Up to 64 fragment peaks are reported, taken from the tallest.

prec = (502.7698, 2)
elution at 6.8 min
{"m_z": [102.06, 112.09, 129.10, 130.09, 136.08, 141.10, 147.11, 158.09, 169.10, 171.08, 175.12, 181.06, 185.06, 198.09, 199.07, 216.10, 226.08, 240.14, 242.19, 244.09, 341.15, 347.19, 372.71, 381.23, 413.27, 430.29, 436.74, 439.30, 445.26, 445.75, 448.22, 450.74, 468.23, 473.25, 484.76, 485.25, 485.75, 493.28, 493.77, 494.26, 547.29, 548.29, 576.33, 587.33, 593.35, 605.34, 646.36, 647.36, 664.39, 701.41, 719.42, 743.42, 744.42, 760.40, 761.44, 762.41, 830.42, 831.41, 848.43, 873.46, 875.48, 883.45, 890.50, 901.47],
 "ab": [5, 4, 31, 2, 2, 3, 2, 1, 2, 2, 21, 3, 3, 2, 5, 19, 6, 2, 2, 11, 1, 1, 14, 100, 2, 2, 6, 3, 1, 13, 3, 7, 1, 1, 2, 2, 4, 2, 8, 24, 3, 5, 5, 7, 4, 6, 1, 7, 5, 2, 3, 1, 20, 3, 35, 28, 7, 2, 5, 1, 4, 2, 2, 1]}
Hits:
#1 NEPAYVRR (prob. 0.99)
Elemental formula: C43H69N15O13 | Calculated mass: 1003.5199 Da | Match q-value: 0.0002 | Source protein: Tat-linked quality control protein TatD (DEACI_0506, A0A8S0WE54) | Protein positions: 216-223 | Observed mass: 1003.525 Da
Marked peaks: 102.06 is imm. E | 112.09 is imm. R-NH3 | 136.08 is imm. Y | 141.10 is int(PA-CO) | 158.09 is y1-NH3 | 169.10 is int(PA) | 175.12 is y1 | 216.10 is a2 | 226.08 is b2-H2O | 244.09 is b2 | 341.15 is b3 | 372.71 is y6-NH3++ | 381.23 is y6++ | 413.27 is y3-NH3 | 430.29 is y3 | 436.74 is y7-H2O++ | 445.75 is y7++ | 493.77 is parent-H2O++ | 494.26 is parent-NH3++ | 576.33 is y4-NH3 | 587.33 is int(PAYVR) | 593.35 is y4 | 647.36 is y5-NH3 | 664.39 is y5 | 744.42 is y6-NH3 | 761.44 is y6 | 830.42 is b7 | 873.46 is y7-NH3 | 890.50 is y7
Another precursor seems to contribute: IKNVVSGER (2+, m/z 501.29): 242.19 is b2 | 448.22 is y4 | 547.29 is y5 | 646.36 is y6 | 760.40 is y7

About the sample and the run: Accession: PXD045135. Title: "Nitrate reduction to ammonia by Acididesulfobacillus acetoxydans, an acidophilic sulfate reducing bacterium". Taxonomy: Acididesulfobacillus acetoxydans. Conditions of this sample: strain: DSM 29876; material: cells; medium: anoxic basal medium with glycerol and yeast extract; time: mid-exponential phase; treatment: sulfate as electron acceptor (20 mM sulfate). The proteins had been digested by trypsin. Instrument and fragmentation method: Orbitrap Exploris 480, HCD.